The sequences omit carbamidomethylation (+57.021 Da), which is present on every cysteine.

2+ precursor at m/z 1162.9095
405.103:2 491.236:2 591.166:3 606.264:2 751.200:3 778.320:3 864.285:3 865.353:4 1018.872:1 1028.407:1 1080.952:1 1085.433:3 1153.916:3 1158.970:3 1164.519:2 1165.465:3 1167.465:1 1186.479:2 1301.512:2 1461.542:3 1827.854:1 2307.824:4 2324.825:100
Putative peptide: CEDGECICDTGYSGDDCGVR, near certain, 99%
Modifications: only the fixed ones; Chemical formula: C87H133N27O40S4; Calculated mass: 2323.8086 Da; Precursor mass error: -1.8 ppm; Bonds covered: 12 of 19; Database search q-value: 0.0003; Protein match: Tenascin-X (TNXB, P22105)
Peak identities:
  405.103 b3
  491.236 y4
  591.166 b5
  606.264 y5
  751.200 b6
  778.320 y7
  864.285 b7
  865.353 y8
  1028.407 y9
  1085.433 y10
  1153.916 p-18^2+
  1186.479 y11
  1301.512 y12
  1461.542 y13
  2324.825 p

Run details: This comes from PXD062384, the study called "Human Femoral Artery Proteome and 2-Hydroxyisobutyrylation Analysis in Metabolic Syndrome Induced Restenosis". Sample organism: Homo sapiens. Proteolytic enzyme: trypsin. Which instrument? timsTOF Pro. Note that fragments of known charge are reported as if singly charged.